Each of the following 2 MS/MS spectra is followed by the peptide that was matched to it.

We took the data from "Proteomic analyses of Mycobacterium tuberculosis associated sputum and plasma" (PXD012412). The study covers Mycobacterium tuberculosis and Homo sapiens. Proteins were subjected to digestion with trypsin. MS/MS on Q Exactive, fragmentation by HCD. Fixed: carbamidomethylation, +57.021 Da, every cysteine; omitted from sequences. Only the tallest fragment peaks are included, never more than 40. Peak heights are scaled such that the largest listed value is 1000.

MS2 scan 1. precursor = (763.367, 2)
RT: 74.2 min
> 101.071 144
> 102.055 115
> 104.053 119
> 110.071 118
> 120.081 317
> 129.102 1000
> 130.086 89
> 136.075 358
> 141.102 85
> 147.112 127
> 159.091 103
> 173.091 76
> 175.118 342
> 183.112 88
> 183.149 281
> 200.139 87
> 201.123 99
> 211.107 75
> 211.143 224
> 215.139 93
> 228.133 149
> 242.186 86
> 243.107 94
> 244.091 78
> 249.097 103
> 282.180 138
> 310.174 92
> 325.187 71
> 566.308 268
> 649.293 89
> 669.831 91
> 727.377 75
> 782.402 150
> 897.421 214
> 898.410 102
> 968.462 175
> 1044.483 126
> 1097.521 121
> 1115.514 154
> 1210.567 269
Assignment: AEPLAFTFSHDYK - 99%
Formula: C72H100N16O21
Backbone bonds with an ion: 6 of 12
Protein: Apolipoprotein B-100 (APOB, P04114)
Location: 1935-1947
Matched peaks:
m/z 147.11: y1
m/z 310.17: y2
m/z 649.29: y5
m/z 897.42: y7
m/z 1044.48: y8
m/z 1115.51: y9
m/z 129.10: y1-H2O
m/z 130.09: y1-NH3
m/z 1097.52: y9-H2O
m/z 1210.57: y10-H2O
m/z 173.09: a2
m/z 282.18: int PLA
m/z 102.06: E immonium
m/z 110.07: H immonium
m/z 120.08: F immonium
m/z 136.08: Y immonium

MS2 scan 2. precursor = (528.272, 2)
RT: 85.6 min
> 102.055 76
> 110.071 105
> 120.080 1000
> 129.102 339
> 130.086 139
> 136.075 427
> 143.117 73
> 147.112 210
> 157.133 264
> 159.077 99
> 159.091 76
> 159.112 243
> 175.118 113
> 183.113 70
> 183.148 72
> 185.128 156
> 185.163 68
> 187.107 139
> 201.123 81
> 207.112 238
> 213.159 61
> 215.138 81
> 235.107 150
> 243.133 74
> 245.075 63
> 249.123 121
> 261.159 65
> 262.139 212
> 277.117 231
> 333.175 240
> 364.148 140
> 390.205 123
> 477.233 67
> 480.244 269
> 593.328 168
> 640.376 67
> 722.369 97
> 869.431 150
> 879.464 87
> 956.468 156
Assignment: VSFELFADK - 99%
Formula: C50H74N10O15
Backbone bonds with an ion: 8 of 8
Protein: Peptidyl-prolyl cis-trans isomerase A (PPIA, P62937)
Location: 20-28
Matched peaks:
m/z 147.11: y1
m/z 262.14: y2
m/z 333.18: y3
m/z 480.24: y4
m/z 593.33: y5
m/z 722.37: y6
m/z 869.43: y7
m/z 956.47: y8
m/z 187.11: b2
m/z 129.10: y1-H2O
m/z 130.09: y1-NH3
m/z 159.11: a2
m/z 207.11: int SF-CO
m/z 215.14: int EL-CO
m/z 235.11: int SF
m/z 243.13: int EL
m/z 249.12: int FE-CO
m/z 261.16: int LF
m/z 277.12: int FE
m/z 364.15: int SFE
m/z 477.23: int SFEL
m/z 102.06: E immonium
m/z 120.08: F immonium